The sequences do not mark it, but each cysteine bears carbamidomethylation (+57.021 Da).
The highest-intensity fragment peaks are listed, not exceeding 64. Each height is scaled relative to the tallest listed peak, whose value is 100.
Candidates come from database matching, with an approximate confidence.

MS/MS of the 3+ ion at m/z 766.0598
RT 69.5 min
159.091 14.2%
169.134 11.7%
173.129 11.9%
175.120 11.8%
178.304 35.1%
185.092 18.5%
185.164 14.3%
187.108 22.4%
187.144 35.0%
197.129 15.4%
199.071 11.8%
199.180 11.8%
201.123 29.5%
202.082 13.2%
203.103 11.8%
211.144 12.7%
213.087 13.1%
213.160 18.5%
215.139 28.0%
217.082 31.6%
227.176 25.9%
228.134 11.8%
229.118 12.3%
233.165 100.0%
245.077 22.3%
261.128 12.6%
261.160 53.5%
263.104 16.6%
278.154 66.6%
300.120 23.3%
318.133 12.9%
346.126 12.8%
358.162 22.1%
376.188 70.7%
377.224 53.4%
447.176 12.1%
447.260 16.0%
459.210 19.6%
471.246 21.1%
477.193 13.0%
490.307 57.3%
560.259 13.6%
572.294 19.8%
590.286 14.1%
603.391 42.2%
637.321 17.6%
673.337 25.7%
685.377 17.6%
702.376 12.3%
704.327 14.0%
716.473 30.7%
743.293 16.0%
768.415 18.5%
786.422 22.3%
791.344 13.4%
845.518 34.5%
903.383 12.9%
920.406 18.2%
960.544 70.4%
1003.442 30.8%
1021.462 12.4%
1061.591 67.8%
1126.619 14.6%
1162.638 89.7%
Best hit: IFDVDNSETITTDELLLVMK - near certain, 99%
Mods: none | Chemical formula: C101H166N22O36S | Error: +0.9 ppm | Neutral mass: 2295.158 Da | Residues the ladder does not order: I1-F2, V4-D5, S7-E8, T9-I10, M19-K20
Peak labels: internal TT-H2O (185.092), internal LV-CO (185.164), internal TI-CO (187.144), internal TI-H2O (197.129), internal SE-H2O (199.071), internal LL-CO (199.180), internal NS (202.082), internal TT (203.103), internal LV (213.160), internal TI (215.139), internal SE (217.082), internal LL (227.176), a2 (233.165), internal DE (245.077), y2-NH3 (261.128), b2 (261.160), internal FD (263.104), y2 (278.154), internal SET-H2O (300.120), internal SET (318.133), internal TDE (346.126), internal DEL (358.162), b3 (376.188), y3 (377.224), internal TTDE (447.176), internal TDEL (459.210), internal DELL (471.246), y4 (490.307), b5 (590.286), y5 (603.391), b6 (704.327), y6 (716.473), y7 (845.518), b8-NH3 (903.383), b8 (920.406), y8 (960.544), b9-H2O (1003.442), y9 (1061.591), y10 (1162.638)

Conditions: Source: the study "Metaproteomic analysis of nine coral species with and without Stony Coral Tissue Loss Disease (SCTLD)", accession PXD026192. The sample: organism: Meandrina meandrites; material: coral nubbin (tissue with skeleton). Proteolysis: trypsin. Run on Orbitrap Fusion Lumos.